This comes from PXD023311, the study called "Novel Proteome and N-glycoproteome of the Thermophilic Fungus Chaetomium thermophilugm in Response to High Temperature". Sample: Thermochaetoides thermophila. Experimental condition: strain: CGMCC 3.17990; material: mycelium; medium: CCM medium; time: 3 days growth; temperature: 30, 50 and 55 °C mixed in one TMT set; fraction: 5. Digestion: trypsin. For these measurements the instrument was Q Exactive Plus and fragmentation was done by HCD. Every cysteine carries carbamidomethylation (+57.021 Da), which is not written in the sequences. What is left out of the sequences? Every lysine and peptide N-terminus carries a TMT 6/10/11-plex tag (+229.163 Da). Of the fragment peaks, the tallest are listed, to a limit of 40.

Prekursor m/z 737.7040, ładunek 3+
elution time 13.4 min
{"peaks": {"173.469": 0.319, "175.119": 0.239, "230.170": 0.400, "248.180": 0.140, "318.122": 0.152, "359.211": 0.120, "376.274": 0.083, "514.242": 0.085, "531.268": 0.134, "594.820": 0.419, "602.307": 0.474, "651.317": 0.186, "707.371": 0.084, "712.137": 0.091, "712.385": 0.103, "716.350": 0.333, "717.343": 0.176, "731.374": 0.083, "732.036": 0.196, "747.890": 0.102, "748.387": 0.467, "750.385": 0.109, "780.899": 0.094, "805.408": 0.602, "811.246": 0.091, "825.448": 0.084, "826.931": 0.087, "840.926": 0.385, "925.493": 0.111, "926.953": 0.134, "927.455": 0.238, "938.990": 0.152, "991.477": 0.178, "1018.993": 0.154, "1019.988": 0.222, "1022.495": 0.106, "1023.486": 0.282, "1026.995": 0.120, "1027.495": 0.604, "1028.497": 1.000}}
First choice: Q(deam)YEVTGDKDNAPVCR - 99%
PTMs: deamidation on Q1
Theoretical neutral mass: 2210.1043 Da
Mass error: -6.4 ppm
Matched intensity: 60%
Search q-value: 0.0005
Protein: Putative curved DNA-binding protein (CTHT_0023380, G0S4S7)
Species: Chaetomium thermophilum
Neutral mass: 2210.090 Da
Residues whose order the peaks leave open: Y2-E3, T5-D7, K8-D9, P12-V13
Peak labels: 805.408 = b10++, 602.307 = y5+, 748.387 = b9++, 594.820 = y8++, 230.170 = cleaved tag, 840.926 = b11++, 716.350 = y6+, 1023.486 = b7+, 175.119 = y1+, 927.455 = y14++ isotope, 732.036 = precursor-NH3+++, 651.317 = b3+, 1018.993 = b14++, 938.990 = b13++, 318.122 = y2-NH3+, 531.268 = y4+, 926.953 = y14++, 359.211 = b1+, 750.385 = b4+, 780.899 = y12++, 514.242 = y4-NH3+, 731.374 = y11++